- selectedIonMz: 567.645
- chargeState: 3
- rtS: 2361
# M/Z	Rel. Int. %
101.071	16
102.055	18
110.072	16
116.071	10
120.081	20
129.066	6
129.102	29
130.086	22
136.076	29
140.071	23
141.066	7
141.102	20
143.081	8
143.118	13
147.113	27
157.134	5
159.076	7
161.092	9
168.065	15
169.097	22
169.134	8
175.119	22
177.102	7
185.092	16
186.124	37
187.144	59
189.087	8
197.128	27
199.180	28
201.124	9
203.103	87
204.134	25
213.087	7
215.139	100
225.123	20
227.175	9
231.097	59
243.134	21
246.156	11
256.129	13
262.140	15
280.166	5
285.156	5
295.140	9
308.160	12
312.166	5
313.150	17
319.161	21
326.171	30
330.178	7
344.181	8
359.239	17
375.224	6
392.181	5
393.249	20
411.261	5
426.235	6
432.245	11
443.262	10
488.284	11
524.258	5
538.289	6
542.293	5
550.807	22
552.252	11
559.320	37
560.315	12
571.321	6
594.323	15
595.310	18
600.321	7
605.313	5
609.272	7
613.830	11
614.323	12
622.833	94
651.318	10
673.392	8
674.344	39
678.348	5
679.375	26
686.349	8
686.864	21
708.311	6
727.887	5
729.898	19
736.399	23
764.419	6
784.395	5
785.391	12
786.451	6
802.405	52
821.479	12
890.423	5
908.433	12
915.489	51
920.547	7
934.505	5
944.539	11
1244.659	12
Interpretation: ELTIGSK[+57.0215]LQDAEIAR (strong, 90%)
Modifications: carbamidomethylation on K7
Formula: C72H125N21O26
Calculated mass: 1699.9105 Da
Intensity explained: 40%
Bond coverage: 13 of 14
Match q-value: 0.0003
Annotated peaks:
mz,ion
101.07,imm(Q)
102.06,a1
175.12,y1
215.14,a2
225.12,b2-H2O
243.13,b2
246.16,y2
280.17,y5++
312.17,internal GSK[+57.0215]-H2O
326.17,b3-H2O
330.18,internal GSK[+57.0215]
344.18,b3
359.24,y3
443.26,internal IGSK[+57.0215]
488.28,y4
542.29,y5-NH3
550.81,y9++
559.32,y5
594.32,y10++
613.83,y11-H2O++
614.32,y11-NH3++
622.83,y11++
674.34,y6
679.38,y12++
729.90,y13++
784.40,y7-H2O
802.41,y7
915.49,y8
1244.66,y11

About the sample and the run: The study covers Homo sapiens and Mus musculus. Conditions of this sample: strain: 4T1 (breast cancer cell line); material: exosomes from cell culture supernatant; extract: sequential ultracentrifugation, tryptic digest. Digestion of the proteins employed trypsin. Fragmentation mode: HCD.